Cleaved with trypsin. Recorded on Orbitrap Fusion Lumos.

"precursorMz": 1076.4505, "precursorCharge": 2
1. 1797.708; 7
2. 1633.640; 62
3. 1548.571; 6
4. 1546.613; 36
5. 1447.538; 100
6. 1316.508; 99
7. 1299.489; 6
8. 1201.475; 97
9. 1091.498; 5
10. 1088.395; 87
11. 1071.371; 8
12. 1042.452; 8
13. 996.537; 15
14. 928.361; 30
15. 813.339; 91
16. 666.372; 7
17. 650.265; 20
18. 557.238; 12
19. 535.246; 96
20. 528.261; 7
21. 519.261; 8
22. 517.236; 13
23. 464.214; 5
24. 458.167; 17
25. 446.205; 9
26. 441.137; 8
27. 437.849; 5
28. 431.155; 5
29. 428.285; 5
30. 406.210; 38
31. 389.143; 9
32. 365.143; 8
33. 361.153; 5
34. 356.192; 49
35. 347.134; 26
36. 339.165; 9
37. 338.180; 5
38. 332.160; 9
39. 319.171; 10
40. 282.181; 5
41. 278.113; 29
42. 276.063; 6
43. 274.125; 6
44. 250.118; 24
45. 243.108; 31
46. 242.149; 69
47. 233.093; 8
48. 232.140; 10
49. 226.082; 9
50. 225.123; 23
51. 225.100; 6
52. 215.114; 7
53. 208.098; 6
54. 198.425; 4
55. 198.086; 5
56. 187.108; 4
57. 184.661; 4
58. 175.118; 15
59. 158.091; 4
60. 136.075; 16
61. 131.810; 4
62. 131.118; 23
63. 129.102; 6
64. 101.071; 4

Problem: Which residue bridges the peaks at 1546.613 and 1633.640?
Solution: Difference 87.027, in line with serine (S) (residue mass 87.032).

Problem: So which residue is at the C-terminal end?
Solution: Arginine [R].

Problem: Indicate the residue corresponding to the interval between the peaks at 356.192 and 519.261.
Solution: The match is tyrosine (Y): gap 163.069, residue mass 163.063.

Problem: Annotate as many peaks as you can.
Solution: imm. Q (101.071) | imm. Y (136.075) | y1-17 (158.091) | y1 (175.118) | int(SV) (187.108) | y2-17 (215.114) | b2-17 (225.123) | y2 (232.140) | b2 (242.149) | int(QN) (243.108) | int(NY-28) (250.118) | int(C(+57.02)D) (276.063) | int(NY) (278.113) | y3 (319.171) | b3-18 (338.180) | b3-17 (339.165) | int(NYS-18) (347.134) | b3 (356.192) | int(NYS) (365.143) | int(NYSV) (464.214) | y5-18 (517.236) | b4 (519.261) | y5 (535.246) | y7 (813.339) | y8 (928.361) | y9-17 (1071.371) | y9 (1088.395) | y10 (1201.475) | y11 (1316.508) | y12 (1447.538) | y13 (1546.613) | y14 (1633.640)

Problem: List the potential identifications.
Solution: IQNYSVMDIC(+57.02)DYDESSGR (99%)